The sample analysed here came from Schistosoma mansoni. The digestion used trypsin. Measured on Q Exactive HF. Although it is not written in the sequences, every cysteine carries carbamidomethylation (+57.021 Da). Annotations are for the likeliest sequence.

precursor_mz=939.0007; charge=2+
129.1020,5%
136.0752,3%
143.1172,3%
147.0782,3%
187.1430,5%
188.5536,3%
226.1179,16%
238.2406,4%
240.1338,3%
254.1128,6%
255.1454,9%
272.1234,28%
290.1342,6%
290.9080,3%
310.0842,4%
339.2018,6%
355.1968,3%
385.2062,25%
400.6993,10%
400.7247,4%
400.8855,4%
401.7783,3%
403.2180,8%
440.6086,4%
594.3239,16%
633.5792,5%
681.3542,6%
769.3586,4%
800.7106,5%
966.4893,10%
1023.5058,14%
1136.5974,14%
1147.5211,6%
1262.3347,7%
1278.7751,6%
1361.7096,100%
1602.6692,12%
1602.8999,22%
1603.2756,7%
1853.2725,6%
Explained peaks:
226.1179: internal PQ
255.1454: y2
272.1234: b3-H2O
290.1342: b3
339.2018: internal LPQ
355.1968: internal LGPS
385.2062: b4-H2O
403.2180: b4
594.3239: y5
681.3542: y6
966.4893: y9
1023.5058: y10
1136.5974: y11
1361.7096: y13
Peptide candidates:
1. STTLLPQLGPSTSPEIHV (0.99)
PTMs: none
Molecular formula: C83H137N21O28
Calculated mass: 1875.9942 Da
Error: -3.9 ppm
Matched intensity: 64%
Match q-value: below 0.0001
Organism: Schistosoma mansoni